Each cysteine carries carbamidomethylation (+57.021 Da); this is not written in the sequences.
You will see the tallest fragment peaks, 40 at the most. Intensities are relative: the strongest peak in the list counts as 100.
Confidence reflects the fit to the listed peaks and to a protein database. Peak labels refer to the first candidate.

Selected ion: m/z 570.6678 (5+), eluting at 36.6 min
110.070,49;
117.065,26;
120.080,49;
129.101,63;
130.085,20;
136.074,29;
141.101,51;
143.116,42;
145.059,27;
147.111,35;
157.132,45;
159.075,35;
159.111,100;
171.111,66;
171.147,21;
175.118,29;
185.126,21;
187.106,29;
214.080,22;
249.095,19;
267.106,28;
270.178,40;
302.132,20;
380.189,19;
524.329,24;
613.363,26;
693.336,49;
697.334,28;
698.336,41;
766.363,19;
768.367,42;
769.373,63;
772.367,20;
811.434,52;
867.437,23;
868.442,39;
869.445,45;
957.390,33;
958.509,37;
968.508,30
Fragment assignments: 175.118 (y1 +R), 524.329 (y4 +HVL), 811.434 (y7 +GTE), 958.509 (y8 +F), 693.336 (y12^2), 145.059 (b2 +GS), 867.437 (b9), 214.080 (b3-H2O), 772.367 (b15-NH3^2), 117.065 (a2), 302.132 (internal SVD), 110.070 (immonium H), 120.080 (immonium F), 868.442 (b9+i)
Peptide: GSSVDAPPRPCHTTPDSQFGTEHVLR as its M+1 isotope 0.85
PTMs: only the fixed ones; Molecular formula: C120H186N38O41S; Share of listed intensity explained: 32%; Neutral mass: 2848.303 Da (M+1 peak)

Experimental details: Sample origin: Homo sapiens. The proteins were cleaved with trypsin. Precursors were fragmented using HCD.